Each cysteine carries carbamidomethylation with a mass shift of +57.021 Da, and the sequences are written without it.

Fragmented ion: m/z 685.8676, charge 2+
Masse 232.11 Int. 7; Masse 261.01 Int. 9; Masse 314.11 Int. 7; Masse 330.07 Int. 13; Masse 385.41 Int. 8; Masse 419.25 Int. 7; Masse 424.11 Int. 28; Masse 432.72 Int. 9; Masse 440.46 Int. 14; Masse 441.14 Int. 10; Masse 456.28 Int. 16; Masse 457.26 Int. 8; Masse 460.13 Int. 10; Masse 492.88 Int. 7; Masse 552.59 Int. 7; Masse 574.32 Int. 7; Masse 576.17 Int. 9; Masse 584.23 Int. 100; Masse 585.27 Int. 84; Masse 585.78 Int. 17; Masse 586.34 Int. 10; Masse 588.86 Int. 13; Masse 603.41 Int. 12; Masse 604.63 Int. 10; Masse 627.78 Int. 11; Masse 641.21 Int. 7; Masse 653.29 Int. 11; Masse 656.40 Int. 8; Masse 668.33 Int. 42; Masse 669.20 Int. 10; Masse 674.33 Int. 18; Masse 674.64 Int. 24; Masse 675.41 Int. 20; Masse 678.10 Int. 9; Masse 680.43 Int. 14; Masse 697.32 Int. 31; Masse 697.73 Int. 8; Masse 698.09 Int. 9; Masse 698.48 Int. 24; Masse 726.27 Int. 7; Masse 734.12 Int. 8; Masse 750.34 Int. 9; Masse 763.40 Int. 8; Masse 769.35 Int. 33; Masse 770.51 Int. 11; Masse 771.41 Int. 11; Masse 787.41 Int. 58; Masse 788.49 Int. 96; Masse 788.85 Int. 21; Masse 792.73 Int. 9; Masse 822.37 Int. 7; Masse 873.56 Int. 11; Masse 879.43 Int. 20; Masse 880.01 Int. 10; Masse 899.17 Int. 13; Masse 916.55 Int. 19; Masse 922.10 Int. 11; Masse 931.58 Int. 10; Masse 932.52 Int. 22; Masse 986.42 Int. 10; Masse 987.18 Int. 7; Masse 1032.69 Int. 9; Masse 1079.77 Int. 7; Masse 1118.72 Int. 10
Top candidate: LTGIAFALPFSSF
Chance of being right: 0.99
PTMs: none
Molecular formula: C68H99N13O17
Theoretical neutral mass: 1369.7282 Da
Bond coverage: 6 of 12
Protein: Uncharacterized protein (AB1Y20_000587, A0AB34K9H1)
Protein positions: 215-227
Neutral mass: 1369.721 Da
Residues the ladder does not order: L1-I4, P9-S11, S12-F13
Fragment matches:
Masse 232.11 Int. 7 unassigned; Masse 261.01 Int. 9 unassigned; Masse 314.11 Int. 7 unassigned; Masse 330.07 Int. 13 unassigned; Masse 385.41 Int. 8 unassigned; Masse 419.25 Int. 7 unassigned; Masse 424.11 Int. 28 unassigned; Masse 432.72 Int. 9 unassigned; Masse 440.46 Int. 14 unassigned; Masse 441.14 Int. 10 unassigned; Masse 456.28 Int. 16 b5; Masse 457.26 Int. 8 unassigned; Masse 460.13 Int. 10 unassigned; Masse 492.88 Int. 7 unassigned; Masse 552.59 Int. 7 unassigned; Masse 574.32 Int. 7 unassigned; Masse 576.17 Int. 9 unassigned; Masse 584.23 Int. 100 y5; Masse 585.27 Int. 84 unassigned; Masse 585.78 Int. 17 unassigned; Masse 586.34 Int. 10 unassigned; Masse 588.86 Int. 13 unassigned; Masse 603.41 Int. 12 b6; Masse 604.63 Int. 10 unassigned; Masse 627.78 Int. 11 unassigned; Masse 641.21 Int. 7 unassigned; Masse 653.29 Int. 11 unassigned; Masse 656.40 Int. 8 b7-H2O; Masse 668.33 Int. 42 unassigned; Masse 669.20 Int. 10 unassigned; Masse 674.33 Int. 18 b7; Masse 674.64 Int. 24 unassigned; Masse 675.41 Int. 20 unassigned; Masse 678.10 Int. 9 unassigned; Masse 680.43 Int. 14 unassigned; Masse 697.32 Int. 31 y6; Masse 697.73 Int. 8 unassigned; Masse 698.09 Int. 9 unassigned; Masse 698.48 Int. 24 unassigned; Masse 726.27 Int. 7 unassigned; Masse 734.12 Int. 8 unassigned; Masse 750.34 Int. 9 y7-H2O; Masse 763.40 Int. 8 unassigned; Masse 769.35 Int. 33 b8-H2O; Masse 770.51 Int. 11 b8-H2O iso1; Masse 771.41 Int. 11 unassigned; Masse 787.41 Int. 58 b8; Masse 788.49 Int. 96 unassigned; Masse 788.85 Int. 21 unassigned; Masse 792.73 Int. 9 unassigned; Masse 822.37 Int. 7 unassigned; Masse 873.56 Int. 11 unassigned; Masse 879.43 Int. 20 unassigned; Masse 880.01 Int. 10 unassigned; Masse 899.17 Int. 13 unassigned; Masse 916.55 Int. 19 unassigned; Masse 922.10 Int. 11 unassigned; Masse 931.58 Int. 10 unassigned; Masse 932.52 Int. 22 unassigned; Masse 986.42 Int. 10 y9; Masse 987.18 Int. 7 unassigned; Masse 1032.69 Int. 9 unassigned; Masse 1079.77 Int. 7 unassigned; Masse 1118.72 Int. 10 b11

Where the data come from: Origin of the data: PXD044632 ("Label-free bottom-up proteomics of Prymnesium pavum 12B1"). The analysed material came from Prymnesium parvum. Sample details: strain: 12B1; material: lyophilized cell pellet; extract: tryptic peptides (urea/SDS lysate). Proteins were proteolysed with trypsin. Instrument: Orbitrap Fusion, CID. Fragment tolerance: 0.5 m/z.